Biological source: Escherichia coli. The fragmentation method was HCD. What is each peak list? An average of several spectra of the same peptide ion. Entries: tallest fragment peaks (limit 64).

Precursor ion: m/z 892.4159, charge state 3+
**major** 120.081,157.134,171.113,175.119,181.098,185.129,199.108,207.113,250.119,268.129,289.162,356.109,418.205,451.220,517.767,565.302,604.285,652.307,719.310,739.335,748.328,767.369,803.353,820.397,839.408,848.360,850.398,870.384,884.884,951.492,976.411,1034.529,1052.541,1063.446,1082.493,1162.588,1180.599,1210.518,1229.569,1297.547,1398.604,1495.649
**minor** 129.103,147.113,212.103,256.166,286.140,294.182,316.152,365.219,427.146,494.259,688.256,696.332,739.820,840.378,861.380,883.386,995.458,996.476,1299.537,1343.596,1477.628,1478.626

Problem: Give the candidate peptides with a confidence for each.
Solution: LAASGDHSVLTQPTSFSQEDWENR
Certainty: high, 99%
Alternative assignments: none found

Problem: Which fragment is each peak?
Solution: 120.08 -> Imm-F | 157.13 -> a2 | 171.11 -> internal PT-CO | 175.12 -> y1 | 181.10 -> internal PT-H2O | 185.13 -> b2 | 199.11 -> internal PT | 256.17 -> b3 | 268.13 -> internal PTS-H2O | 286.14 -> internal PTS | 289.16 -> y2 | 418.21 -> y3 | 517.77 -> b11-H2O 2+ | 604.29 -> y4 | 652.31 -> b7 | 719.31 -> y5 | 739.34 -> b8 | 739.82 -> y12-NH3 2+ | 748.33 -> y12 2+ | 803.35 -> y13-H2O 2+ | 820.40 -> b9-H2O | 848.36 -> y6 | 951.49 -> b10 | 976.41 -> y7 | 1034.53 -> b11-H2O | 1052.54 -> b11 | 1063.45 -> y8 | 1162.59 -> b12-H2O | 1180.60 -> b12 | 1210.52 -> y9 | 1297.55 -> y10 | 1398.60 -> y11 | 1477.63 -> y12-H2O | 1478.63 -> y12-NH3 | 1495.65 -> y12

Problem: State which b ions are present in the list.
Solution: b2, b3, b7, b8, b10, b11 and b12.

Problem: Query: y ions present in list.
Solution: y1, y2, y3, y4, y5, y6, y7, y8, y9, y10, y11 and y12.

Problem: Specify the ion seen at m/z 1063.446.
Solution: The identity of the m/z 1063.446 peak is y8: the last 8 residues (SQEDWENR), charge 1+.